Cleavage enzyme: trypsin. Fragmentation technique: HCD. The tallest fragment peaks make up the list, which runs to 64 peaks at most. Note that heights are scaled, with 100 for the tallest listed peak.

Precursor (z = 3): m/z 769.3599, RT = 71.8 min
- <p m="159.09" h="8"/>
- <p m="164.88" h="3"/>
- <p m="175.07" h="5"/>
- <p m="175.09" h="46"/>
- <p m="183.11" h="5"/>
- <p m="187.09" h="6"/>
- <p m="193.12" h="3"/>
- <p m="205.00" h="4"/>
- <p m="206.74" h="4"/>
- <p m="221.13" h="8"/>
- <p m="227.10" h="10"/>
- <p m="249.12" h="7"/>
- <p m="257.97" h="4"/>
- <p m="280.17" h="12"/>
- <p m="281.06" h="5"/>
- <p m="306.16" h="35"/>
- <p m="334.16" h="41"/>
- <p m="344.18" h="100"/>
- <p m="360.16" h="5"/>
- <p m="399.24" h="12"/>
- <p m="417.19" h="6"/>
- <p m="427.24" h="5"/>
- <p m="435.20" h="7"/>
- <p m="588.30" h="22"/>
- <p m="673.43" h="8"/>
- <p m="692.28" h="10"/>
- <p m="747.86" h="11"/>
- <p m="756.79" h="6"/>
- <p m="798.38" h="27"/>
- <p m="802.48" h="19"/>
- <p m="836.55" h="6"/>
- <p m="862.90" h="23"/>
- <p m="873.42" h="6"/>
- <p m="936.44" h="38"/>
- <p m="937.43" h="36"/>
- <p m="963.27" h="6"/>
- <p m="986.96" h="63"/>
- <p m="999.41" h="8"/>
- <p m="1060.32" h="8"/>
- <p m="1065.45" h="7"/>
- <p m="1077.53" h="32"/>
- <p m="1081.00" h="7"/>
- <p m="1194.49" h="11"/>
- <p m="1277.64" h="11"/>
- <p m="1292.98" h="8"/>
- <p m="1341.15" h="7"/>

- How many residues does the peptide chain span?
  Number of residues: 19.

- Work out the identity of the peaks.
  y6	673.43
y7 +E	802.48
y9 +C[Carbamidomethyl]D	1077.53
y11 +TV	1277.64
y13++ +GC[Carbamidomethyl]	747.86
y14++ +T	798.38
y15++ +E	862.90
y16++ +F	936.44
y17++ +T	986.96
b2 +FW	334.16
b3 +T	435.20
b3-H2O	417.19
a2	306.16
int(TF-CO)	221.13
int(TF)	249.12
immonium W	159.09

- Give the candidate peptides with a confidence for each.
  FWTFETGC[Carbamidomethyl]TVC[Carbamidomethyl]DEGLRSLK (prob. 0.99)

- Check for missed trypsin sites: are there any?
  1 in total, after R16.

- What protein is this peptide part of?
  Procollagen-lysine,2-oxoglutarate 5-dioxygenase 1 (PLOD1, Q02809), residues 260 to 278.